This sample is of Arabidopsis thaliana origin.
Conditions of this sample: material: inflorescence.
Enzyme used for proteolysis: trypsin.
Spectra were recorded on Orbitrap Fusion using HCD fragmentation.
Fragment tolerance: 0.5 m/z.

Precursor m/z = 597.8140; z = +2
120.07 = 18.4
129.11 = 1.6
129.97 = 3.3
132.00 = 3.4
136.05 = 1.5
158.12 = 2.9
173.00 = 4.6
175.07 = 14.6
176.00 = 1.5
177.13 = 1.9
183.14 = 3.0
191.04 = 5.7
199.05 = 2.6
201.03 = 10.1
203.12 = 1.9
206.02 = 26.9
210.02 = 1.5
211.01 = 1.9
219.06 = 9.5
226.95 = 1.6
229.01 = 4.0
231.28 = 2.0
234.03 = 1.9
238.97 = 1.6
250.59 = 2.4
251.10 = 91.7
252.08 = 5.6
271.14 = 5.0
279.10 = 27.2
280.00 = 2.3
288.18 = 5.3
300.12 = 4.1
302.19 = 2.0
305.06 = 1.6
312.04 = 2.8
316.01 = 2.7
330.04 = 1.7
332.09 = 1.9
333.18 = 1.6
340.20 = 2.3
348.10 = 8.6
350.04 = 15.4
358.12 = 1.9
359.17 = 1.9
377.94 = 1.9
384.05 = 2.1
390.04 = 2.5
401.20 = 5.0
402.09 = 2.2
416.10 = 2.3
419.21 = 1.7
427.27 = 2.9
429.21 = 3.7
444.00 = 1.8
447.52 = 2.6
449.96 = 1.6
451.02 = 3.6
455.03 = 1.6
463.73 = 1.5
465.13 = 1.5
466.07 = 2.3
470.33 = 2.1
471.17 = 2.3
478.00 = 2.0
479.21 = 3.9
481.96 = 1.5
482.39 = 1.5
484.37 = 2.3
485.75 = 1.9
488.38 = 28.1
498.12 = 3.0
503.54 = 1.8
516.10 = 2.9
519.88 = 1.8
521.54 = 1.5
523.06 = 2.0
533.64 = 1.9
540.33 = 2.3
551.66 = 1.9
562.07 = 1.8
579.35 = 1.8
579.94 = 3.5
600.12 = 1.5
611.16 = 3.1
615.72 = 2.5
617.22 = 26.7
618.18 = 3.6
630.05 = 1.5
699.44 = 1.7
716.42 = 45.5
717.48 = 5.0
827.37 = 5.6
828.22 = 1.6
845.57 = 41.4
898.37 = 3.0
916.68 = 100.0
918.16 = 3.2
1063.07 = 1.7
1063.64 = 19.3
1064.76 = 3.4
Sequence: MFAEVESIIR (99%)
Modifications: none | Molecular formula: C53H87N13O16S | Mass error: +1.7 ppm | Explained intensity: 68% | Bond coverage: 9 of 9 | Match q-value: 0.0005 | Precursor neutral mass: 1193.613 Da | Stretches of unproven order: none
Annotated peaks: 120.07 -> F immonium, 158.12 -> y1-NH3, 175.07 -> y1, 251.10 -> a2, 271.14 -> y2-NH3, 279.10 -> b2, 288.18 -> y2, 350.04 -> b3, 401.20 -> y3, 470.33 -> y4-H2O, 479.21 -> b4, 488.38 -> y4, 617.22 -> y5, 618.18 -> y5 M+1, 716.42 -> y6, 717.48 -> y6 M+1, 827.37 -> y7-H2O, 828.22 -> y7-H2O M+1, 845.57 -> y7, 916.68 -> y8, 1063.64 -> y9, 1064.76 -> y9 M+1